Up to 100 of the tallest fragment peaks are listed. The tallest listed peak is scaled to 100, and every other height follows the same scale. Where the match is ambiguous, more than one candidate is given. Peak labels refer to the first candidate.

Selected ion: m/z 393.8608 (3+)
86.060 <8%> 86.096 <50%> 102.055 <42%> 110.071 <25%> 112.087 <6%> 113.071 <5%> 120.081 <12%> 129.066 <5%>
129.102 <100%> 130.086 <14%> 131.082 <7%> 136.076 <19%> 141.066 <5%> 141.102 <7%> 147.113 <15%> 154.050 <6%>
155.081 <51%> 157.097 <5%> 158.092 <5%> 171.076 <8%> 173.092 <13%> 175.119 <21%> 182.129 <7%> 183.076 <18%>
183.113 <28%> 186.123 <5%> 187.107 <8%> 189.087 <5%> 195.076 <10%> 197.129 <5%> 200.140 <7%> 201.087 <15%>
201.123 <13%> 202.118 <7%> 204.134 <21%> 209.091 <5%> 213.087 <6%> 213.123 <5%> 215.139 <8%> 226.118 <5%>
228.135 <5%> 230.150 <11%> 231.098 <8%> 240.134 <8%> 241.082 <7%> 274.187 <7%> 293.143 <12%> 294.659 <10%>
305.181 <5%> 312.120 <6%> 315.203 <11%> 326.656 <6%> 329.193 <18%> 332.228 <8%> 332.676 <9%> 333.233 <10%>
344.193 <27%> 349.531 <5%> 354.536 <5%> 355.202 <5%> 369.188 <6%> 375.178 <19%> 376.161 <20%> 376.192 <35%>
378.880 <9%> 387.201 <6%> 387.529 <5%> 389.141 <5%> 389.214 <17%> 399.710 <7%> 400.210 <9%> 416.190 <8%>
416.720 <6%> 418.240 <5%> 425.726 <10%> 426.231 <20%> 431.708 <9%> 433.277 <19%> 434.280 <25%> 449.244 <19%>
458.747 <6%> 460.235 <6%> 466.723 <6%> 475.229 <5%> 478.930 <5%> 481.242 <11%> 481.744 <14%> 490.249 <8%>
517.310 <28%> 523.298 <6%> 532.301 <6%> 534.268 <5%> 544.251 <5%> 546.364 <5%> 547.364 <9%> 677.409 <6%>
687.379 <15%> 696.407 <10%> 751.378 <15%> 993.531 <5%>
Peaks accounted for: {"a1+": 102.06, "y6++": 376.19, "y4+": 517.31, "y6-CH4SO++": 344.19, "b2-H2O+": 183.08, "y3+": 389.21, "y6-CH4SO+": 687.38, "y6+": 751.38, "b2+": 201.09, "a2+": 173.09, "y8-H2O++": 481.24, "y7++": 425.73, "y5++": 332.68, "y8++": 490.25, "y2+": 274.19, "y7-H2O++": 416.72, "imm(R-NH3)": 112.09, "b3-H2O+": 312.12}
Possible identities:
1. EAEVSM[+15.9949]KDRV (99%)
Molecular formula: C47H82N14O19S; Calculated mass: 1178.5601 Da; Error: +0.4 ppm; Matched intensity: 23%

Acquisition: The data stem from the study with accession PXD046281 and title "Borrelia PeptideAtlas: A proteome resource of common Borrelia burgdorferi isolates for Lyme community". The sample under study is from Borreliella burgdorferi. Conditions of this sample: run type: fraction series; strain: B31-5A4; extract: total proteome, high pH reversed-phase fractionation; fraction: fraction 6.